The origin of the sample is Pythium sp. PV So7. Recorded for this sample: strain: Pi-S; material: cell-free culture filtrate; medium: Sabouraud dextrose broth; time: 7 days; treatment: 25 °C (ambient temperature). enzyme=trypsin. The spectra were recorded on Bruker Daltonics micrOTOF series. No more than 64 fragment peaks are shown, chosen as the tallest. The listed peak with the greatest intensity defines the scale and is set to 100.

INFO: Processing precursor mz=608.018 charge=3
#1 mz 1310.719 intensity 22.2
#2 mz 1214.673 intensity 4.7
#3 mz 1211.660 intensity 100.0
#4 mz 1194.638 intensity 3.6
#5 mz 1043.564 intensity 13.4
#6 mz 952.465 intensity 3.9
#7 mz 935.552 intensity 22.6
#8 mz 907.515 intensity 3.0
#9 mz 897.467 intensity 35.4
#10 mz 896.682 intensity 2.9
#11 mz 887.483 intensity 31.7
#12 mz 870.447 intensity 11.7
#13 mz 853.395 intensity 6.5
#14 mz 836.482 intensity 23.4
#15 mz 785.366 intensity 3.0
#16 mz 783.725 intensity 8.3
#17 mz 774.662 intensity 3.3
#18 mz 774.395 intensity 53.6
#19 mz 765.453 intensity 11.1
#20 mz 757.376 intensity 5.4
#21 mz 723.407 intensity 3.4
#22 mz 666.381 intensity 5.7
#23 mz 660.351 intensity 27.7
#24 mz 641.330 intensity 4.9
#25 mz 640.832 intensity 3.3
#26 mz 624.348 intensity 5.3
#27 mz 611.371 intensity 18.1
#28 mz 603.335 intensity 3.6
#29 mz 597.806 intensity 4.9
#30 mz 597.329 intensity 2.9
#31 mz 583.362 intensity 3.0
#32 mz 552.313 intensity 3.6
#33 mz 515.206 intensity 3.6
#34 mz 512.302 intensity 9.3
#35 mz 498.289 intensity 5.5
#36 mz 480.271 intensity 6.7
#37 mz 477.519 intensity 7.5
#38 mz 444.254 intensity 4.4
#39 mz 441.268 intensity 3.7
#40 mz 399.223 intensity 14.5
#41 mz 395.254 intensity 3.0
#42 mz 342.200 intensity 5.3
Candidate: GLLDIVPAGVLNGEDVIK (confidence 0.99)
Elemental formula: C82H140N20O26 | Share of listed intensity explained: 72% | Bonds covered: 9 of 17 | Protein: fructose-bisphosphate aldolase (P43SY_000986, A0AAD5M1U4) | Position in protein: 2-19 | Neutral mass: 1821.032 Da
Annotation: y12 1211.660; y7 774.395; y8 887.483; y6 660.351; b9 836.482; b10 935.552; y13 1310.719; b6 611.371; b4 399.223; y10 1043.564; y8-17 870.447; b5 512.302; y7-17 757.376; int. LLD 342.200; int. LDIV 441.268; int. PAGVLN 552.313; y5 603.335; y12-17 1194.638; y12-18(2+) 597.329